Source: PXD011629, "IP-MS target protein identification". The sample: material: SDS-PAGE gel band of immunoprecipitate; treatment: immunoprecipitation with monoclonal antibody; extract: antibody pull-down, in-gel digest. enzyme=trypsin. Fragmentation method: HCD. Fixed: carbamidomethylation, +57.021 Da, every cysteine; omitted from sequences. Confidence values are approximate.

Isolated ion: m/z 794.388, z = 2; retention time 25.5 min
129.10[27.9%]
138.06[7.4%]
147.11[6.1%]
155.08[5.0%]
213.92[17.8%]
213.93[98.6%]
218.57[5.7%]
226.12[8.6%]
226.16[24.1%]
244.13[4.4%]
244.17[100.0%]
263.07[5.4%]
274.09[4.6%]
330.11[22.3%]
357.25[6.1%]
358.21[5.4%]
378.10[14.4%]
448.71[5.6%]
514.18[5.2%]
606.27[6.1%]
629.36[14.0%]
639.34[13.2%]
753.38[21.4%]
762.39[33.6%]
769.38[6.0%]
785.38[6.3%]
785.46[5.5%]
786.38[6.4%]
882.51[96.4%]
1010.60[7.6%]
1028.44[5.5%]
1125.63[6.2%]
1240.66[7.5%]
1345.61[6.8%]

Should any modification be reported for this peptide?
Yes, the peptide is modified: oxidation on M3.

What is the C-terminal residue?
Residue: lysine (K).

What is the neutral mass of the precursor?
1586.761 Da; that is (m/z − 1.00728) times 2.

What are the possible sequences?
EAM[+15.9949]DDKPGVSGQLPK - confident

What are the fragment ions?
| m/z | ion |
|---|---|
| 129.10 | y1-H2O |
| 147.11 | y1 |
| 155.08 | internal PG |
| 226.16 | y2-H2O |
| 244.13 | internal DK |
| 244.17 | y2 |
| 263.07 | internal M[+15.9949]D |
| 330.11 | b3-H2O |
| 357.25 | y3 |
| 378.10 | internal M[+15.9949]DD |
| 514.18 | b5-CH4SO |
| 629.36 | y6 |
| 762.39 | prec-CH4SO^2 |
| 785.38 | prec-H2O^2 |
| 785.46 | y8 |
| 882.51 | y9 |
| 1010.60 | y10 |
| 1028.44 | b10-H2O |
| 1125.63 | y11 |
| 1240.66 | y12 |

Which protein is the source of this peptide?
Zinc finger and BTB domain-containing protein 21 (ZBTB21, Q9ULJ3, Homo sapiens), residues 250 to 264.

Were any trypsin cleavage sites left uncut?
Missed cleavages: none.